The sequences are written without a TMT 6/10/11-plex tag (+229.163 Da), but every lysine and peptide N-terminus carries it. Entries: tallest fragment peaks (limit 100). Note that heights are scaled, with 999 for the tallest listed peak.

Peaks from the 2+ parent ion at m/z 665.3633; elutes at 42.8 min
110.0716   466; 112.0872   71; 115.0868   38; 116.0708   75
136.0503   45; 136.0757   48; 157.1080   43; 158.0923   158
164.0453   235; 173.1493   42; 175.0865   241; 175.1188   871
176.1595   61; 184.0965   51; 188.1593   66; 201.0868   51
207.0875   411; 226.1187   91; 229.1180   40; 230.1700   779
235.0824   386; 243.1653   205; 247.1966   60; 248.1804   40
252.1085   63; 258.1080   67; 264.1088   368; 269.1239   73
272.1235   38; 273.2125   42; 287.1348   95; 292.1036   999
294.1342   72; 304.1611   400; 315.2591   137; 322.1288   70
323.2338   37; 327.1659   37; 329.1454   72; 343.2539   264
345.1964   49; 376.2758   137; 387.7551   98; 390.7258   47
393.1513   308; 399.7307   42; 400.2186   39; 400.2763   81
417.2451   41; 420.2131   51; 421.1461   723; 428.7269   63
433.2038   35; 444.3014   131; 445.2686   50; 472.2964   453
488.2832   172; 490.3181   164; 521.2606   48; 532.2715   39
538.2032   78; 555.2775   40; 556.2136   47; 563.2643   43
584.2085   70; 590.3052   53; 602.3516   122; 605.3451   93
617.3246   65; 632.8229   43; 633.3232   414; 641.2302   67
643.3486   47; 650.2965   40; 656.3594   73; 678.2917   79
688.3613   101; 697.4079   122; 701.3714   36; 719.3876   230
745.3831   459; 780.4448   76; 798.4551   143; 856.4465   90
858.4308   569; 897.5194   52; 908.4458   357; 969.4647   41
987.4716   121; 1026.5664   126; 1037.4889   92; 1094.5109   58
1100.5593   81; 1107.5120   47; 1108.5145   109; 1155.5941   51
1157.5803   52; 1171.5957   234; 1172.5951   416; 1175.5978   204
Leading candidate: LEPQTVEER 99%
PTMs: only the fixed ones | Molecular formula: C54[13C]4H97N14[15N]O20 | Theoretical neutral mass: 1328.7139 Da | Mass error: -1.4 ppm | Protein: Obscurin (OBSCN, A0A9L0SKN7) | Residues: 2177-2185 | Species: Equus caballus | Observed mass: 1328.712 Da | Order taken from the database: P3-Q4
Interpreted peaks: y_1 175.12, y_2 304.16, y_3 433.20, y_4 532.27, y_5 633.32, y_7 858.43, y_8 987.47, b_1 343.25, b_2 472.30, b_4 697.41, b_5 798.46, b_6 897.52, b_7 1026.57, y_1-H2O 157.11, y_1-NH3 158.09, y_2-NH3 287.13, y_8-H2O 969.46, b_5-H2O 780.44, a_1 315.26, a_2 444.30, prec-H2O++ 656.36, internal PQT 327.17, internal PQTVE 555.28, Imm-R-NH3 112.09, whole tag 230.17

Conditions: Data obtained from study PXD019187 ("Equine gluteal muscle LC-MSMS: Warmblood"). This one is from Equus caballus. Sample details: strain: Warmblood; material: gluteus medius muscle; mixed groups: myofibrillar myopathy and control horses in one TMT10 set; extract: RIPA buffer protein extract, tryptic peptides. Protease for the digest: trypsin. Note that the instrument was Q Exactive HF.